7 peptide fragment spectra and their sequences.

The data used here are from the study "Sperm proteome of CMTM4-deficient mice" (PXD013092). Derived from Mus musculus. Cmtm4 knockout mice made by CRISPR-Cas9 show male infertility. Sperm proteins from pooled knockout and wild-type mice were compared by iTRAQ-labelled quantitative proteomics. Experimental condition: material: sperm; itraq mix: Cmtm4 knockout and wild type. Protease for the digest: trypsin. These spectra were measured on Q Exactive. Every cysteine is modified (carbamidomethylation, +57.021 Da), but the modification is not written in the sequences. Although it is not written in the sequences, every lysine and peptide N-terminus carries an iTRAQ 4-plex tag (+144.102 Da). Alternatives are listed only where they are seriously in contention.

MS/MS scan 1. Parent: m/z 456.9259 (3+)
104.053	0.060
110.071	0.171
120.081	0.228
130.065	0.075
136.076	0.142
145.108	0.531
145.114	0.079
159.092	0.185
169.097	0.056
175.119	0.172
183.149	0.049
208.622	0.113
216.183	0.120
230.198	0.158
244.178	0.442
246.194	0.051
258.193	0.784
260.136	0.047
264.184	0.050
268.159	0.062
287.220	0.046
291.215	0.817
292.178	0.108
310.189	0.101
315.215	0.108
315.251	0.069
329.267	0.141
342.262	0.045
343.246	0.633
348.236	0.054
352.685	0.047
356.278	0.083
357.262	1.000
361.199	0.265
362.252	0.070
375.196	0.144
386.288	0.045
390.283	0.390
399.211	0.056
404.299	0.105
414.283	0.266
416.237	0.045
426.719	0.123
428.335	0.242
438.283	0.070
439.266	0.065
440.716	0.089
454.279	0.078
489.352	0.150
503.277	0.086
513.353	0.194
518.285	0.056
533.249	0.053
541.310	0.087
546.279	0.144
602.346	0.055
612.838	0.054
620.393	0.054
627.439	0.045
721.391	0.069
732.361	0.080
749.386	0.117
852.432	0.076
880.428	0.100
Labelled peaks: 291.22 -> y1 | 145.11 -> whole tag | 390.28 -> y2 | 120.08 -> F immonium | 159.09 -> W immonium | 489.35 -> y3 | 375.20 -> b4++ | 546.28 -> b3-NH3 | 749.39 -> b4 | 208.62 -> b2++ | 880.43 -> b5 | 440.72 -> b5++ | 732.36 -> b4-NH3 | 852.43 -> a5 | 721.39 -> a4 | 104.05 -> M immonium | 399.21 -> b2-NH3 | 620.39 -> y4 | 260.14 -> b1 | 416.24 -> b2
Proposed peptides: {"DRFWMVVK": "very high, 99%"}
Precursor error: -5.0 ppm
Bonds covered: 6 of 7
Taxon: Mus musculus

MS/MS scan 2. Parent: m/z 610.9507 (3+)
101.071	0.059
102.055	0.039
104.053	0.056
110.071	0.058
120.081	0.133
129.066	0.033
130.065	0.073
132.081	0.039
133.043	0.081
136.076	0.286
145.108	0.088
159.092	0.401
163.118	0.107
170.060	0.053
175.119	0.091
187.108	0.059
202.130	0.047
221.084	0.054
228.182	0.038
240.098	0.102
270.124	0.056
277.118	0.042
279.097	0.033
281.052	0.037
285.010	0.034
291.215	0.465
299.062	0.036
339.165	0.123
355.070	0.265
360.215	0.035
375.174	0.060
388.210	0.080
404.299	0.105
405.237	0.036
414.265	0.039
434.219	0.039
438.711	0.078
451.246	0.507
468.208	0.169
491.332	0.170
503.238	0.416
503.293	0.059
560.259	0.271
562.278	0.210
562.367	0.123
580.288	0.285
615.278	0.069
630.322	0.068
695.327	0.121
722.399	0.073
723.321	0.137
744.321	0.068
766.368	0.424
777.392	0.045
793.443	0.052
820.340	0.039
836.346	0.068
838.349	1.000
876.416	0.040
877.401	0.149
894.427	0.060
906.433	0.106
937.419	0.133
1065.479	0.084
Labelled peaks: 838.35 -> b6 | 451.25 -> y2 | 291.22 -> y1 | 766.37 -> y4 | 503.24 -> b3 | 159.09 -> W immonium | 136.08 -> Y immonium | 580.29 -> y3 | 560.26 -> b4 | 562.28 -> y3-H2O | 877.40 -> y5-NH3 | 723.32 -> b5 | 937.42 -> b7 | 695.33 -> a5 | 145.11 -> whole tag | 1065.48 -> b8 | 133.04 -> C(cam) immonium | 388.21 -> b2 | 438.71 -> y5-H2O++ | 894.43 -> y5 | 375.17 -> y4-NH3++ | 101.07 -> Q immonium | 202.13 -> b1 | 876.42 -> y5-H2O | 434.22 -> y2-NH3 | 820.34 -> b6-H2O | 102.06 -> E immonium | 360.22 -> a2 | 279.10 -> internal YD
Proposed peptides: {"GWDGYDVQWECK": "very high, 99%"}
Precursor error: +0.9 ppm
Bonds covered: 11 of 11
Taxon: Mus musculus

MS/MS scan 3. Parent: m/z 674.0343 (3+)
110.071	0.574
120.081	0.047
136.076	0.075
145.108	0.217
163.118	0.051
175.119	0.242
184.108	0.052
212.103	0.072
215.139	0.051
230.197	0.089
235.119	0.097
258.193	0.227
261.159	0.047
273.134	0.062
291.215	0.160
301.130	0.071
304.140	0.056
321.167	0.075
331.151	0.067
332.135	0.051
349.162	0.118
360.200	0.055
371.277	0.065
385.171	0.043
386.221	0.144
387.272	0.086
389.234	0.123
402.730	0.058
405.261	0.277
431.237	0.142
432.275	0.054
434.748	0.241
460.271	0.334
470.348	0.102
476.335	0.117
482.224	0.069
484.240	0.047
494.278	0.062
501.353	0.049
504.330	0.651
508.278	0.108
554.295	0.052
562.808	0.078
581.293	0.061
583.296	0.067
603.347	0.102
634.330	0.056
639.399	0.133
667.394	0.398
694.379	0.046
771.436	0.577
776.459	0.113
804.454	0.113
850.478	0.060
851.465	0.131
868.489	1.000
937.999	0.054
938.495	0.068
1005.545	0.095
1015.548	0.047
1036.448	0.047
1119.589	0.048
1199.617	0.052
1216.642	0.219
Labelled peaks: 868.49 -> y8 | 504.33 -> b3 | 771.44 -> y7 | 110.07 -> H immonium | 667.39 -> b4 | 405.26 -> b2 | 175.12 -> y1 | 434.75 -> y8++ | 258.19 -> b1 | 1216.64 -> y11 | 145.11 -> whole tag | 386.22 -> y7++ | 639.40 -> a4 | 851.47 -> y8-NH3 | 349.16 -> internal HPN | 476.34 -> a3 | 804.45 -> b5 | 776.46 -> a5 | 508.28 -> b7++ | 603.35 -> y5 | 235.12 -> internal HP | 1005.55 -> y9 | 230.20 -> a1 | 387.27 -> y3 | 136.08 -> Y immonium | 212.10 -> internal PN | 301.13 -> internal YH | 482.22 -> internal PPASE | 273.13 -> internal YH-CO | 581.29 -> internal PPASEV | 850.48 -> y8-H2O | 402.73 -> b5++ | 184.11 -> internal PN-CO | 1199.62 -> y11-NH3 | 1119.59 -> y10 | 120.08 -> F immonium | 484.24 -> internal PASEV | 1015.55 -> b7 | 385.17 -> internal PASE
Proposed peptides: {"LFVYHPNHPPASEVLR": "very high, 99%"}
Precursor error: -0.1 ppm
Bonds covered: 12 of 15
Taxon: Mus musculus

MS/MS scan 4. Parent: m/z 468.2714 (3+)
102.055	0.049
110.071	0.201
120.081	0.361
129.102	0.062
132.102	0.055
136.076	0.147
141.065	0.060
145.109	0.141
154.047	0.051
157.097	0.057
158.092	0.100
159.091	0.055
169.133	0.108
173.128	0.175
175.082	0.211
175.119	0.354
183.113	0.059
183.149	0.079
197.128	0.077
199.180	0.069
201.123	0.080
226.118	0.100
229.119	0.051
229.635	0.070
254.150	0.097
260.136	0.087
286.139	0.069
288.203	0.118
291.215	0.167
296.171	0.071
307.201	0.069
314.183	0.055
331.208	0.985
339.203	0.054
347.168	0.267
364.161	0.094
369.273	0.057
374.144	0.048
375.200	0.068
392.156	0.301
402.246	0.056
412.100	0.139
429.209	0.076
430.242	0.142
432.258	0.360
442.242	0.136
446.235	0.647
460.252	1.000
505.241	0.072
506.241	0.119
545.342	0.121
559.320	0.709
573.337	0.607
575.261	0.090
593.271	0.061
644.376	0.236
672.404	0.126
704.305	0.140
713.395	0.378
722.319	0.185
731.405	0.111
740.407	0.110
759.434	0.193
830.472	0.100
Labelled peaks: 460.25 -> b3 | 331.21 -> y3 | 559.32 -> y5 | 446.24 -> y4 | 573.34 -> b4 | 713.40 -> b6-H2O | 432.26 -> a3 | 175.12 -> y1 | 347.17 -> b2 | 644.38 -> b5 | 759.43 -> y7 | 173.13 -> internal SL-CO | 145.11 -> whole tag | 442.24 -> b3-H2O | 672.40 -> y6 | 545.34 -> a4 | 731.41 -> b6 | 158.09 -> y1-NH3 | 830.47 -> y8 | 260.14 -> b1 | 201.12 -> internal SL | 429.21 -> y4-NH3 | 286.14 -> internal LDG | 129.10 -> internal GV-CO | 183.11 -> internal SL-H2O | 157.10 -> internal GV | 314.18 -> y3-NH3 | 229.12 -> internal LD
Proposed peptides: {"DSLLASLLDGVR": "very high, 99%"}
Precursor error: -1.8 ppm
Bonds covered: 10 of 11
Taxon: Mus musculus

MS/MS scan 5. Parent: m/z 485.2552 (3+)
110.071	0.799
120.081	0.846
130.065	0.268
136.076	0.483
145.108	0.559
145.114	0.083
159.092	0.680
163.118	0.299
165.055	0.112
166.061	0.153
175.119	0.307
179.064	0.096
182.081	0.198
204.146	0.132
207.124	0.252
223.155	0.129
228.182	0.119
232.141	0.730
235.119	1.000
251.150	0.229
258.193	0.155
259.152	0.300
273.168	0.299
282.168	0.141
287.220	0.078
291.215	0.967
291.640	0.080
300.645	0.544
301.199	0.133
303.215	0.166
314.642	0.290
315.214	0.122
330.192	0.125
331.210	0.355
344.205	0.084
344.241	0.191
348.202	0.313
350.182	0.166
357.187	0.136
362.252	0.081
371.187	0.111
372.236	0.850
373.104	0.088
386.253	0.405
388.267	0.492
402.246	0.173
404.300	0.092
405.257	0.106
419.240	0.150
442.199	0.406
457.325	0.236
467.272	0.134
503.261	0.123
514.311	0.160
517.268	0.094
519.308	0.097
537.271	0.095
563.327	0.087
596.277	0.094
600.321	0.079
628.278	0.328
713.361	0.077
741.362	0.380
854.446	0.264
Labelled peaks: 110.07 -> H immonium | 159.09 -> W immonium | 145.11 -> whole tag | 136.08 -> Y immonium | 442.20 -> b2 | 741.36 -> b4 | 628.28 -> b3 | 348.20 -> internal LPH | 314.64 -> b3++ | 854.45 -> b5 | 182.08 -> y1 | 419.24 -> internal PHLA | 282.17 -> b1 | 503.26 -> y4 | 371.19 -> b4++
Proposed peptides: {"HCWLLPHLAY": "very high, 99%"}
Precursor error: -1.4 ppm
Bonds covered: 7 of 9
Taxon: Mus musculus

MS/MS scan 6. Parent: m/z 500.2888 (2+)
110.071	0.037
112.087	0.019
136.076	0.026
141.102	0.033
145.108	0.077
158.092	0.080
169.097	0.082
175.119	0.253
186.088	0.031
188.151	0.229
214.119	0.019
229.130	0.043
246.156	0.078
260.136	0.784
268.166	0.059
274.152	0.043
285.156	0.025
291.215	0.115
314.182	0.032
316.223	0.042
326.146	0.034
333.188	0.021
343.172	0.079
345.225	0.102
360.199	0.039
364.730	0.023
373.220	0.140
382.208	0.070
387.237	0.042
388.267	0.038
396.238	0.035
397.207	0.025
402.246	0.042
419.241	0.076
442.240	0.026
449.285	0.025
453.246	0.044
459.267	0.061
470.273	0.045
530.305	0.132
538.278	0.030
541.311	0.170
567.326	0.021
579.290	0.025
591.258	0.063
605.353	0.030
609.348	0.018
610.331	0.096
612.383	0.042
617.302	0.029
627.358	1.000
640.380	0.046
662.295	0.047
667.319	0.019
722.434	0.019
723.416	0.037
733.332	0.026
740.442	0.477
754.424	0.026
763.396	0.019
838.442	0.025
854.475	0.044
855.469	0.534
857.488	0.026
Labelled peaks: 627.36 -> y6 | 260.14 -> b1 | 740.44 -> y7 | 175.12 -> y1 | 541.31 -> b4 | 373.22 -> b2 | 530.31 -> y5 | 345.23 -> a2 | 610.33 -> y6-NH3 | 169.10 -> internal PA | 158.09 -> y1-NH3 | 343.17 -> y3-NH3 | 246.16 -> y2 | 145.11 -> whole tag | 382.21 -> internal PAVN | 459.27 -> y4 | 268.17 -> internal PAV | 640.38 -> b5 | 470.27 -> b3 | 453.25 -> internal PAVNA | 229.13 -> y2-NH3 | 612.38 -> a5 | 360.20 -> y3 | 723.42 -> y7-NH3 | 141.10 -> internal PA-CO | 314.18 -> y6++ | 186.09 -> internal NA | 754.42 -> b6 | 442.24 -> y4-NH3 | 285.16 -> internal AVN | 112.09 -> R-NH3 immonium | 214.12 -> internal VN
Proposed peptides: {"DLPAVNAR": "very high, 99%"}
Precursor error: -0.0 ppm
Bonds covered: 7 of 7

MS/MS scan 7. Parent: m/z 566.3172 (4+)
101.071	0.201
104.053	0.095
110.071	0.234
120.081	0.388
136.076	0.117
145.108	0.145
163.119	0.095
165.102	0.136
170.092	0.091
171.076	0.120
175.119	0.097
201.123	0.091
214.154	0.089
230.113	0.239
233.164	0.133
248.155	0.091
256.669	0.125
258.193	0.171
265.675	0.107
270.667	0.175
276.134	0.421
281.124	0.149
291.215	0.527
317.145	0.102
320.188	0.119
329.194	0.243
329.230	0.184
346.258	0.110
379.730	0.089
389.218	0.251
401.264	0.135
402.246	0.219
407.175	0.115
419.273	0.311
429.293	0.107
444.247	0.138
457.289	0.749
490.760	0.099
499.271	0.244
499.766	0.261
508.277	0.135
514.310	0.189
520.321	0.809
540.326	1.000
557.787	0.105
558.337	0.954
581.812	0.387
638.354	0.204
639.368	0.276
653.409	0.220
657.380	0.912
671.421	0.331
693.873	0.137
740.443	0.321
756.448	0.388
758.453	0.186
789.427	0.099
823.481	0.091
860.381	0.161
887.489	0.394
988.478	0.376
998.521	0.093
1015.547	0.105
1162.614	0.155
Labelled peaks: 540.33 -> b4-H2O | 558.34 -> b4 | 657.38 -> y4 | 520.32 -> y3 | 457.29 -> b3 | 291.22 -> y1 | 276.13 -> internal FQ | 887.49 -> y6 | 120.08 -> F immonium | 756.45 -> y5 | 581.81 -> y8++ | 671.42 -> b5 | 740.44 -> b6-H2O | 419.27 -> y2 | 639.37 -> y4-H2O | 499.77 -> y7-NH3++ | 389.22 -> internal QLF | 499.27 -> y7-H2O++ | 329.19 -> y4++ | 230.11 -> internal QT | 110.07 -> H immonium | 653.41 -> b5-H2O | 402.25 -> y2-NH3 | 638.35 -> y9++ | 101.07 -> Q immonium | 758.45 -> b6 | 329.23 -> b2 | 258.19 -> b1 | 1162.61 -> y8 | 145.11 -> whole tag | 444.25 -> y6++ | 693.87 -> y10-NH3++ | 401.26 -> y2-H2O | 508.28 -> y7++ | 320.19 -> y4-H2O++ | 407.18 -> internal FQM | 429.29 -> a3 | 1015.55 -> y7 | 317.15 -> internal STQ | 104.05 -> M immonium | 998.52 -> y7-NH3 | 201.12 -> internal LS
Proposed peptides: {"LAQTLSTQLFQMVHTQK": "very high, 99%"}
Precursor error: -2.1 ppm
Bonds covered: 15 of 16